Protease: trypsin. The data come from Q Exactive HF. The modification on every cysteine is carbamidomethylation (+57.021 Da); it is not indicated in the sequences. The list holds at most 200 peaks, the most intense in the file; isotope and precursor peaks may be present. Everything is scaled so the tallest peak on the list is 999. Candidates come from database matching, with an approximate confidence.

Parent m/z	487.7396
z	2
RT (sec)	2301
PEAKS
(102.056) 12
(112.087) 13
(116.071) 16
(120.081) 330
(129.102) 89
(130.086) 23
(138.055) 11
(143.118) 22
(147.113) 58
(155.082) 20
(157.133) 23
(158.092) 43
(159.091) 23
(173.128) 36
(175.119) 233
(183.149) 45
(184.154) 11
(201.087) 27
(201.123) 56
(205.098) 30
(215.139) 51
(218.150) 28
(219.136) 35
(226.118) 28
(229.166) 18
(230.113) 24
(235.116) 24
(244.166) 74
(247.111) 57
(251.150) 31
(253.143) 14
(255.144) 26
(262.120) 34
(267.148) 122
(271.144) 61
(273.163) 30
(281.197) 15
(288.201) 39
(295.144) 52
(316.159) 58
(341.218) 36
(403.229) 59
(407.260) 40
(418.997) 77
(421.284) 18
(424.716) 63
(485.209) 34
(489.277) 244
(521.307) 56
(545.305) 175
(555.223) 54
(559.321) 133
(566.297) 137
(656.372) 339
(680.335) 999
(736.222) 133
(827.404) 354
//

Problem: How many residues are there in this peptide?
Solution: 7 residues in total.

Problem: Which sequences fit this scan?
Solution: FFNYLDR
Certainty: very high, 99%

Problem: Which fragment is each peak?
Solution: immonium R-NH3 (112.087) | immonium F (120.081) | y1-NH3 (158.092) | y1 (175.119) | int. FN (262.120) | a2 (267.148) | b2 (295.144) | y3 (403.229) | b4-NH3 (555.223) | y4 (566.297) | y5 (680.335) | y6 (827.404)

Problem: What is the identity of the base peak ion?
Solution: m/z 680.335 is due to y5, that is, the last 5 residues (NYLDR), charge 1+.

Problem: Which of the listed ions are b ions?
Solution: b2.